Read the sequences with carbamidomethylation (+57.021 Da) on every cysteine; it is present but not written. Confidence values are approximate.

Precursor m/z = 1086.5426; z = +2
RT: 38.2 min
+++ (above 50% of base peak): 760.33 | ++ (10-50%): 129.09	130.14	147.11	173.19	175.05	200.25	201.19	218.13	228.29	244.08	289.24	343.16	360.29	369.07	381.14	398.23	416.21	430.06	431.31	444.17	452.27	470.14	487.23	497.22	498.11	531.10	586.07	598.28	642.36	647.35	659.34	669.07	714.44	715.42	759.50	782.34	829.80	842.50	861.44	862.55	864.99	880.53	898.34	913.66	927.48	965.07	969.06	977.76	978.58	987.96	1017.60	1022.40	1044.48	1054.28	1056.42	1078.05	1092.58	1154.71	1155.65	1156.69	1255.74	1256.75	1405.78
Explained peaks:
147.11 y(1)
218.13 y(2)
289.24 y(3)
360.29 y(4)
431.31 y(5)
647.35 y(7)
760.33 y(8)
861.44 y(9)
1017.60 y(11)
1154.71 y(12)
1255.74 y(13)
864.99 y(18)^2+
201.19 b(2)
444.17 b(4)
129.09 y(1)-18
200.25 y(2)-18
343.16 y(4)-17
497.22 b(5)-18
598.28 b(6)-18
173.19 a(2)
416.21 a(4)
487.23 a(5)
659.34 a(7)
862.55 y(9) isotope
1256.75 y(13) isotope
ID: TVQDATATETHGVTLTDAAAAK (confident)
Modifications: none
Molecular formula: C90H150N26O36
Monoisotopic mass: 2171.0706 Da
Mass error: +0.0 ppm
Matched intensity: 49%
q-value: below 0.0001
From protein: HesB/YadR/YfhF family protein (MSMEG_4272, A0R061)
Protein positions: 2-23
Species: Mycolicibacterium smegmatis
Order not shown by the fragments: T1-V2, Q3-D4, A5-E9, G12-V13, T16-D17

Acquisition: The sample analysed here came from Mycolicibacterium smegmatis. The sample: material: whole cells; medium: Middlebrook 7H9; time: mid-exponential phase (OD600 0.8); genotype: nagA deletion mutant. Digest: trypsin. Data were collected on Orbitrap Fusion. MS2 resolution: low (0.5 m/z tolerance).